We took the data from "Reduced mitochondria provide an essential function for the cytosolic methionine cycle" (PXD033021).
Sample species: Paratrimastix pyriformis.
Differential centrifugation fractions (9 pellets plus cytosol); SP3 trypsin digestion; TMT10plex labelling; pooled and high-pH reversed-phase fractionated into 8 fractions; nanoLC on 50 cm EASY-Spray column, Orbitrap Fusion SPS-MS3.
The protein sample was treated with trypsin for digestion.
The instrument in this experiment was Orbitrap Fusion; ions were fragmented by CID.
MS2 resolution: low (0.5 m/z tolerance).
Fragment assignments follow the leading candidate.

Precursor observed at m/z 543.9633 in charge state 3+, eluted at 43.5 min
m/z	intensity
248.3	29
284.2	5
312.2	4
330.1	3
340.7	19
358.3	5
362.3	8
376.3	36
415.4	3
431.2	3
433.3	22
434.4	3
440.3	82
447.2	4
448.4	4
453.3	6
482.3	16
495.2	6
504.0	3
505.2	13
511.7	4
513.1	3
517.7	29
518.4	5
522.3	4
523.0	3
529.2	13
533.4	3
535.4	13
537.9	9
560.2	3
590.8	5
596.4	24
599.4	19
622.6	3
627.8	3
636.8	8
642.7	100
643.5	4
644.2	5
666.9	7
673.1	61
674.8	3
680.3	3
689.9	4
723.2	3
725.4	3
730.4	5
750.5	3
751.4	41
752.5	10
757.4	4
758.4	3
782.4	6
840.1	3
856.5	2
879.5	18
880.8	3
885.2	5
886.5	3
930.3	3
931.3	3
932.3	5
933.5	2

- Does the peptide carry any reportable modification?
  Yes, this peptide has a TMT 6/10/11-plex tag on the N-terminus and a TMT 6/10/11-plex tag on K13.

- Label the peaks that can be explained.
  y2 +GK(+229.16) (433.3); y3 +Y (596.4); y4 +E (725.4); y5 +G (782.4); y6 +P (879.5); y6^2+ (440.3); y11^2+ (636.8); b3^2+ +(+229.16)-GAH (248.3); b6 +AGG (680.3); b6^2+ (340.7); b7 +A (751.4); b9^2+ +PG (453.3); b10^2+ +E (517.7); b11^2+ +Y (599.4); y1 or b7^2+ (376.3); y2 M+1 (434.4); b7 M+1 (752.5)

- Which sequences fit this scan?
  (+229.16)-GAHAGGAPGEYGK(+229.16) 0.99

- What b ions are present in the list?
  b3, b6, b7, b9, b10 and b11.

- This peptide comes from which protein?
  RNA binding protein (PAPYR_1901, A0ABQ8UYD9), residues 337 to 349.